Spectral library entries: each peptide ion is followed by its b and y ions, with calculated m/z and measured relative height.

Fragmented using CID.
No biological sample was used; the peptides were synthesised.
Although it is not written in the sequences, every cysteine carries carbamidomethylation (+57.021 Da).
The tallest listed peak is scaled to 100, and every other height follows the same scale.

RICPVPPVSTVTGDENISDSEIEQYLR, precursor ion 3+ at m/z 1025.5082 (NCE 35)
451.266 | 8 (y3)
579.325 | 16 (y4)
626.344 | 36 (b5)
654.361 | 8 (b12^2)
708.367 | 36 (y5)
804.906 | 12 (b15^2)
821.452 | 20 (y6)
861.928 | 12 (b16^2)
884.405 | 4 (y15^2)
918.470 | 100 (b17^2)
919.518 | 28 (b8)
934.929 | 8 (y16^2)
950.494 | 8 (y7)
961.986 | 20 (b18^2)
1006.550 | 8 (b9)
1037.526 | 12 (y8)
1063.015 | 4 (b20^2)
1128.037 | 20 (y20^2)
1152.553 | 20 (y9)
1184.078 | 44 (b22^2)
1206.666 | 12 (b11)
1225.090 | 40 (y22^2)
1239.585 | 64 (y10)
1248.600 | 28 (b23^2)
1307.714 | 4 (b12)
1312.629 | 28 (b24^2)
1352.669 | 12 (y11)
1394.161 | 20 (b25^2)
1450.703 | 28 (b26^2)
1466.712 | 8 (y12)

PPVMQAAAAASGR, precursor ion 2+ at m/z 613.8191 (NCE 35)
175.119 | 8 (y1)
195.113 | 2 (b2)
232.140 | 7 (y2)
266.646 | 2 (y6^2)
294.181 | 17 (b3)
302.164 | 3 (y7^2)
319.172 | 9 (y3)
337.683 | 3 (y8^2)
390.210 | 20 (y4)
425.222 | 27 (b4)
461.247 | 27 (y5)
467.232 | 12 (y10^2)
532.284 | 41 (y6)
553.280 | 21 (b5)
565.293 | 100 (y12^2)
603.321 | 36 (y7)
624.317 | 10 (b6)
674.358 | 70 (y8)
695.354 | 11 (b7)
766.392 | 14 (b8)
802.417 | 66 (y9)
837.429 | 11 (b9)
908.466 | 7 (b10)
933.457 | 86 (y10)
995.498 | 2 (b11)
1032.526 | 29 (y11)
1052.519 | 9 (b12)
1129.578 | 22 (y12)

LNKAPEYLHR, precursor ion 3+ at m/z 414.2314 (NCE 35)
156.593 | 2 (y2^2)
175.119 | 8 (y1)
213.135 | 7 (y3^2)
214.137 | 2 (b4^2)
228.134 | 21 (b2)
262.663 | 6 (b5^2)
294.666 | 36 (y4^2)
312.178 | 45 (y2)
327.184 | 37 (b6^2)
356.229 | 7 (b3)
359.188 | 8 (y5^2)
407.714 | 24 (y6^2)
408.716 | 100 (b7^2)
425.262 | 42 (y3)
427.266 | 14 (b4)
443.233 | 68 (y7^2)
465.258 | 4 (b8^2)
507.280 | 99 (y8^2)
524.319 | 3 (b5)
533.788 | 14 (b9^2)
564.301 | 85 (y9^2)
588.325 | 28 (y4)
653.362 | 18 (b6)
717.368 | 6 (y5)
814.421 | 19 (y6)
816.425 | 10 (b7)
885.458 | 6 (y7)

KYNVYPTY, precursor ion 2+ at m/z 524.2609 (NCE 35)
182.081 | 17 (y1)
283.129 | 6 (y2)
292.166 | 1 (b2)
380.182 | 88 (y3)
383.200 | 1 (b6^2)
406.208 | 2 (b3)
433.724 | 8 (b7^2)
505.277 | 88 (b4)
543.245 | 91 (y4)
642.313 | 2 (y5)
668.340 | 100 (b5)
756.356 | 1 (y6)
765.393 | 5 (b6)
866.441 | 49 (b7)

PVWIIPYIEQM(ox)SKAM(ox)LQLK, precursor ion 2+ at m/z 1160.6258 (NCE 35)
383.208 | 13 (b3)
496.292 | 29 (b4)
609.376 | 32 (b5)
847.507 | 3 (y7)
856.442 | 16 (y14^2)
869.492 | 6 (b7)
912.984 | 10 (y15^2)
934.539 | 6 (y8)
969.526 | 3 (y16^2)
982.576 | 6 (b8)
1031.031 | 16 (b17^2)
1062.565 | 16 (y17^2)
1081.574 | 3 (y9)
1087.573 | 10 (b18^2)
1111.619 | 10 (b9)
1209.633 | 3 (y10)
1338.676 | 10 (y11)
1451.760 | 3 (y12)
1711.876 | 100 (y14)
1824.960 | 6 (y15)

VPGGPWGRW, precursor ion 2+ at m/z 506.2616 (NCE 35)
197.128 | 2 (b2)
205.097 | 2 (y1)
311.171 | 2 (b4)
351.180 | 4 (y5^2)
404.217 | 4 (b8^2)
418.220 | 3 (y3)
456.727 | 100 (y8^2)
604.299 | 1 (y4)
701.352 | 6 (y5)
758.373 | 3 (y6)
807.426 | 2 (b8)
815.395 | 12 (y7)
912.448 | 3 (y8)

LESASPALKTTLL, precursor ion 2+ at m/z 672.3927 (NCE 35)
243.134 | 7 (b2)
245.186 | 7 (y2)
330.166 | 5 (b3)
401.203 | 3 (b4)
428.779 | 5 (y8^2)
447.281 | 3 (y4)
449.256 | 2 (b9^2)
472.295 | 4 (y9^2)
488.235 | 16 (b5)
499.779 | 3 (b10^2)
507.813 | 4 (y10^2)
550.303 | 13 (b11^2)
551.329 | 15 (y11^2)
575.376 | 28 (y5)
585.288 | 5 (b6)
606.845 | 61 (b12^2)
615.851 | 24 (y12^2)
656.325 | 13 (b7)
688.460 | 5 (y6)
759.497 | 5 (y7)
769.409 | 14 (b8)
856.550 | 100 (y8)
897.504 | 7 (b9)
943.582 | 27 (y9)
998.552 | 5 (b10)
1014.619 | 7 (y10)
1099.599 | 22 (b11)
1101.651 | 24 (y11)
1212.683 | 4 (b12)

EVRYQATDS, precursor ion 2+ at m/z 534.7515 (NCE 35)
221.077 | 33 (y2)
229.118 | 1 (b2)
322.124 | 18 (y3)
374.193 | 8 (b6^2)
385.219 | 14 (b3)
393.162 | 28 (y4)
420.696 | 3 (y7^2)
424.717 | 12 (b7^2)
470.230 | 4 (y8^2)
482.230 | 100 (b8^2)
521.220 | 10 (y5)
548.283 | 7 (b4)
676.341 | 31 (b5)
684.284 | 8 (y6)
747.378 | 27 (b6)
840.385 | 9 (y7)
848.426 | 49 (b7)
963.453 | 4 (b8)